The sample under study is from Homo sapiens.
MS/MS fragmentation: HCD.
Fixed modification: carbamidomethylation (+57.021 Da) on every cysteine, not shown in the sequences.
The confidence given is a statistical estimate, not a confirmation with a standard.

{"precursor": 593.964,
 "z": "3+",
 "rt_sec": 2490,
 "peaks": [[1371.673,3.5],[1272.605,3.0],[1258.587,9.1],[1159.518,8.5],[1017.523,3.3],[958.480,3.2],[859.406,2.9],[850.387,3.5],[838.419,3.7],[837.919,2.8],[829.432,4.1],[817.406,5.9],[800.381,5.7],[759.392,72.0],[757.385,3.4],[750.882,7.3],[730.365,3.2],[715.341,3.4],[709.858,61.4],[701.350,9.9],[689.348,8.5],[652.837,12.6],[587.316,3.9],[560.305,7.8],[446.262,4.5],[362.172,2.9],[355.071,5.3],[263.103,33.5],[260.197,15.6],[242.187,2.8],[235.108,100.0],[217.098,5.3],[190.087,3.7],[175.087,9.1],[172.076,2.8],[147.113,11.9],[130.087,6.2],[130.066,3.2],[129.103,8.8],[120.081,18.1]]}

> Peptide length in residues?
15 residues in total.

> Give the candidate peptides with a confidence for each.
N[Deamidated]FVNMRSIQENGELK [near certain]

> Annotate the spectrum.
| m/z | ion |
|---|---|
| 120.081 | Imm-F |
| 129.103 | y1-H2O |
| 130.087 | y1-NH3 |
| 147.113 | y1 |
| 235.108 | a2 |
| 242.187 | y2-H2O |
| 260.197 | y2 |
| 263.103 | b2 |
| 362.172 | b3 |
| 446.262 | y4 |
| 560.305 | y5 |
| 587.316 | y10(2+) |
| 652.837 | y11(2+) |
| 689.348 | y6 |
| 701.350 | y12-NH3(2+) |
| 709.858 | y12(2+) |
| 750.882 | y13-NH3(2+) |
| 759.392 | y13(2+) |
| 800.381 | y7-NH3 |
| 817.406 | y7 |
| 850.387 | b7 |
| 1017.523 | y9 |

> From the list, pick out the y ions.
y1, y2, y4, y5, y6, y7, y9, y10, y11, y12 and y13.